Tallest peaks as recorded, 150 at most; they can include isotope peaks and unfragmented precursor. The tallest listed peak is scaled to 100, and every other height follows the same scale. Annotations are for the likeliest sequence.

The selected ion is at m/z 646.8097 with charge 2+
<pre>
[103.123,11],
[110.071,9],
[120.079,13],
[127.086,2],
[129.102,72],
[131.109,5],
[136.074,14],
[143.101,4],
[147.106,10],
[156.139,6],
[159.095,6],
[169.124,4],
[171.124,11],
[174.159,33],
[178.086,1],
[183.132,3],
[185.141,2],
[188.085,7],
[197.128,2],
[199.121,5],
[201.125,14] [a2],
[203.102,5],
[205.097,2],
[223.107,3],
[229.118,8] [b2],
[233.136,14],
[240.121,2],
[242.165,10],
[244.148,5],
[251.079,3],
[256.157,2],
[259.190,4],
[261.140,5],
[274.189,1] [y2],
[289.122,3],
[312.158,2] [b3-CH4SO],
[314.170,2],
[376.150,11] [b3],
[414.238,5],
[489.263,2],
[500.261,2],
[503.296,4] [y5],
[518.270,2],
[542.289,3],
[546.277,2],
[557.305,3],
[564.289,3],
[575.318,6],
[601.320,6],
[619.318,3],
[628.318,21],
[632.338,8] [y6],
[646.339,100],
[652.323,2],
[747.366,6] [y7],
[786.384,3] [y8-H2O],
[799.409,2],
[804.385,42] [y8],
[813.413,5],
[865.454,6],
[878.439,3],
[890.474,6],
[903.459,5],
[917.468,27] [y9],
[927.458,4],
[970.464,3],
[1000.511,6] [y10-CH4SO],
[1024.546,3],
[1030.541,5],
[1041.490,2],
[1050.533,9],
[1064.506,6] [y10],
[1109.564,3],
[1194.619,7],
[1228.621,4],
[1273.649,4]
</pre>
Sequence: DIM[Oxidation]IGDEASAVR, 99%
Modified residues: oxidation on M3; Calculated monoisotopic mass: 1291.6078 Da; Error: -2.3 ppm; Explained intensity: 21%; Bond coverage: 7 of 11; Stretches of unproven order: D1-I2, A8-A10, V11-R12

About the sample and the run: Protease used: trypsin.